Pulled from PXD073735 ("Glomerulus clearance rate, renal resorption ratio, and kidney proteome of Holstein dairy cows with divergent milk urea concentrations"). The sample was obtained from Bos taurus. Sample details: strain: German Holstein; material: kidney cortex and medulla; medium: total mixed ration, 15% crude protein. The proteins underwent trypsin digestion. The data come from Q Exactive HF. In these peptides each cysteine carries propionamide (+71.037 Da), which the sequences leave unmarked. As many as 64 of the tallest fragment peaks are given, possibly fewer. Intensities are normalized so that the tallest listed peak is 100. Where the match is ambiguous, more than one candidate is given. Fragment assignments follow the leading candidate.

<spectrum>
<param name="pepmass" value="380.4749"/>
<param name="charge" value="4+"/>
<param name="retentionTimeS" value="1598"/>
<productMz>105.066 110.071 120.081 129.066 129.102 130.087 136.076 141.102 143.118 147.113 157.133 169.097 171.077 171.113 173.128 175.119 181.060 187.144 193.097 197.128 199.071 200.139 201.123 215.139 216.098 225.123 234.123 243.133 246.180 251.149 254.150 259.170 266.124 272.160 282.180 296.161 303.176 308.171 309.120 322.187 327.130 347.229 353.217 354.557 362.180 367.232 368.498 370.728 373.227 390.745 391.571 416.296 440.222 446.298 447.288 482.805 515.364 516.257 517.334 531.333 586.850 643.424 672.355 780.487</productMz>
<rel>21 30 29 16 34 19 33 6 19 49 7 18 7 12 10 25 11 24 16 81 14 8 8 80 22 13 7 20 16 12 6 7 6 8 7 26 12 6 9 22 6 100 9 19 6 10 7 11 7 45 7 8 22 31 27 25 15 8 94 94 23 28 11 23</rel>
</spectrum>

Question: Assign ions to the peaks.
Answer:
110.071: immonium H
175.119: y1
200.139: y3-NH3²⁺
215.139: a2
225.123: b2-H2O
243.133: b2
282.180: int. PAI
322.187: int. AIH
354.557: y9³⁺
390.745: y6²⁺
416.296: y3
447.288: y7²⁺
482.805: y8²⁺
515.364: y4
531.333: y9²⁺
586.850: y10-NH3²⁺
643.424: y5
780.487: y6

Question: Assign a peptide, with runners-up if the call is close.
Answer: LESQPAIHQVLKR (prob. 0.99)

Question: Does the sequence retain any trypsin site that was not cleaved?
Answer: No cut occurred after K12, so the count is 1.